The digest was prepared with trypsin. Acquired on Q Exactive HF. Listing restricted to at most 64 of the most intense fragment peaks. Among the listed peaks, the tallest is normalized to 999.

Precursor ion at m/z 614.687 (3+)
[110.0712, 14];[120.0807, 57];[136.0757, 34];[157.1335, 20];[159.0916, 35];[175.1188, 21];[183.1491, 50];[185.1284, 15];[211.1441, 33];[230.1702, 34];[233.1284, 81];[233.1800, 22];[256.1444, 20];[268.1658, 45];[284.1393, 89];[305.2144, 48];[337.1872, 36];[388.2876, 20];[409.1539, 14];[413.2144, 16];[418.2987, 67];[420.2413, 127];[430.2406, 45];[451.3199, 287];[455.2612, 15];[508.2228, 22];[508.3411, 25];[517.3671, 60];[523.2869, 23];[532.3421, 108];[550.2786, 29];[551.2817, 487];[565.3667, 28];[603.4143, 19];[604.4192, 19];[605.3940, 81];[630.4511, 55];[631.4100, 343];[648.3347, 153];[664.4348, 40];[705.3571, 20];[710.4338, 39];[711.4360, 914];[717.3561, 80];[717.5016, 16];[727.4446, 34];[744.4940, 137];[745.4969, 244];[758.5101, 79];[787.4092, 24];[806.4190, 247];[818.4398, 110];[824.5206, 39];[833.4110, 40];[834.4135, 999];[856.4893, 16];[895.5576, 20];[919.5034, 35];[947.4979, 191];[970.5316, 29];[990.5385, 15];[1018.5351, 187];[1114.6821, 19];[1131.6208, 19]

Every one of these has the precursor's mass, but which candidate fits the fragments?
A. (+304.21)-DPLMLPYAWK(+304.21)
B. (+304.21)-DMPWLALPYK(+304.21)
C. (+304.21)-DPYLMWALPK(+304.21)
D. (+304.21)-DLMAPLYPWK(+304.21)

B = (+304.21)-DMPWLALPYK(+304.21). Matched ions (b and y): 2 for A, 11 for B, 2 for C and 2 for D.

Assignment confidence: firm
Ion assignments: {"834.4135": "b_4", "711.4360": "y_3", "551.2817": "b_2", "451.3199": "y_1", "806.4190": "a_4", "947.4979": "b_5", "1018.5351": "b_6", "648.3347": "b_3", "420.2413": "b_1", "284.1393": "internal PW", "183.1491": "internal LP-CO", "305.2144": "tag ion", "824.5206": "y_4", "919.5034": "a_5", "159.0916": "Imm-W", "136.0757": "Imm-Y", "211.1441": "internal LP", "523.2869": "a_2", "895.5576": "y_5", "256.1444": "internal PW-CO", "157.1335": "internal LA-CO", "1131.6208": "b_7", "990.5385": "a_6", "185.1284": "internal LA"}